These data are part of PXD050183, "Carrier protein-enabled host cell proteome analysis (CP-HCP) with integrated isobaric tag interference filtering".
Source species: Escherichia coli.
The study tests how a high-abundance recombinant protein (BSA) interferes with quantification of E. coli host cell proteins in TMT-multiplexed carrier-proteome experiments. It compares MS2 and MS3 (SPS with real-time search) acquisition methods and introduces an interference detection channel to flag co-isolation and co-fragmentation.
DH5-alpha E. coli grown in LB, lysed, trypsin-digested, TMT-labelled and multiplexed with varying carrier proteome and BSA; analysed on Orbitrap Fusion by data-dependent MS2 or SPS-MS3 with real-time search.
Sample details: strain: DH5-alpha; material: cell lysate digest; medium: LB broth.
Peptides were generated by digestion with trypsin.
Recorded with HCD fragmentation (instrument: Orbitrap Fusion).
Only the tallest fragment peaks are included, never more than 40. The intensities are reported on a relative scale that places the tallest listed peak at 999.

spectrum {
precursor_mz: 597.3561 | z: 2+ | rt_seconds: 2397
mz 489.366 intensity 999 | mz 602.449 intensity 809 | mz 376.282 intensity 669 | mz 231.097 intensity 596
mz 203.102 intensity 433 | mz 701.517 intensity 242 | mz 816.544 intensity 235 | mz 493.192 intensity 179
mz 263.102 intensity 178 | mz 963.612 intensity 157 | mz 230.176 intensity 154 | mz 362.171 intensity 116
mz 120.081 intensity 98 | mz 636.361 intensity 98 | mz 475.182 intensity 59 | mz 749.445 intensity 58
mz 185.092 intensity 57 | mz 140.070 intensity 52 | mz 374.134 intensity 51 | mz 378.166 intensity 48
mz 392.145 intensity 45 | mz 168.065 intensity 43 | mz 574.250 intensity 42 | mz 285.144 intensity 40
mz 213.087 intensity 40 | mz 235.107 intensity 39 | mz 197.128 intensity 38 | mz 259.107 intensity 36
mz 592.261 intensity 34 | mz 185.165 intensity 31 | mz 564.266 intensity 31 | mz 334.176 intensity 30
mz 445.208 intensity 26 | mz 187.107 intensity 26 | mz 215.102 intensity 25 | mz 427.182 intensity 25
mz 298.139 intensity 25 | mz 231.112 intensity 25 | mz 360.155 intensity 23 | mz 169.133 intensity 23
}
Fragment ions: 376.28 y1 +K(tmt) | 489.37 y2 +L | 602.45 y3 +I | 701.52 y4 +V | 816.54 y5 +D | 963.61 y6 +F | 231.10 b2 +TE | 378.17 b3 +F | 493.19 b4 +D | 592.26 b5 +V | 213.09 b2-H2O | 360.16 b3-H2O | 475.18 b4-H2O | 574.25 b5-H2O | 203.10 a2 | 564.27 a5 | 187.11 internal-DV-CO | 215.10 internal-DV | 235.11 internal-FD-CO | 263.10 internal-FD | 362.17 internal-FDV | 374.13 internal-EFD-H2O | 392.15 internal-EFD | 120.08 immonium F
Leading candidate: TEFDVILK(tmt) [almost certain]
PTMs: a TMT 6/10/11-plex tag on K8
Calculated monoisotopic mass: 1192.6906 Da
Error: +5.9 ppm
Explained intensity: 87%
Bonds covered: 6 of 7
Species: Escherichia coli
Order not fixed by the main ion series: T1-E2